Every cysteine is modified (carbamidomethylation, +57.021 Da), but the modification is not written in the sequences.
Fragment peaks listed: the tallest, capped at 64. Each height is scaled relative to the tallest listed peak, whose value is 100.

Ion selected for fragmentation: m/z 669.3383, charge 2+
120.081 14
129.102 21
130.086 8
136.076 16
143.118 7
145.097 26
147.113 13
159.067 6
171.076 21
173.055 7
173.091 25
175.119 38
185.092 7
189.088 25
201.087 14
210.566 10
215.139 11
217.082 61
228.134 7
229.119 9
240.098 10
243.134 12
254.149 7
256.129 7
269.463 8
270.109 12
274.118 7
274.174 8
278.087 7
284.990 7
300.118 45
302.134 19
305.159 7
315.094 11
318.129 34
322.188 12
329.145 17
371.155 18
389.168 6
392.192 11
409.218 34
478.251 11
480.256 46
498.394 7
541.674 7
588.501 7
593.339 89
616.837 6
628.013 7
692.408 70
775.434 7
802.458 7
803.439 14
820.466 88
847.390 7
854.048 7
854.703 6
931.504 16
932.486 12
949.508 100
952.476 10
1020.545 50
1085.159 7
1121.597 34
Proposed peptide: TDTAEQVIASFR
Est. probability: 0.99
Next best: none close
PTMs: none
Molecular formula: C57H92N16O21
Precursor error: -0.2 ppm
Intensity explained: 75%
Cleavages seen: 10 of 11
Protein match: Alpha-actinin-2 (ACTN2, P35609)
Residues: 825-836
Observed mass: 1336.662 Da
Peaks accounted for: y8 at 949.508, y5 at 593.339, y7 at 820.466, y6 at 692.408, b2 at 217.082, y9 at 1020.545, y4 at 480.256, b3-H2O at 300.118, y1 at 175.119, y3 at 409.218, y10 at 1121.597, b3 at 318.129, int(TA-CO) at 145.097, int(TA) at 173.091, a2 at 189.088, int(TAE) at 302.134, b4-H2O at 371.155, int(AEQ) at 329.145, y8-H2O at 931.504, int(AE) at 201.087, F immonium at 120.081, y7-NH3 at 803.439, y8-NH3 at 932.486, y2 at 322.188, y3-NH3 at 392.192, y7-H2O at 802.458, int(QV) at 228.134, y2-NH3 at 305.159, b4 at 389.168

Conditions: Taxon: Homo sapiens. Acquired with HCD fragmentation.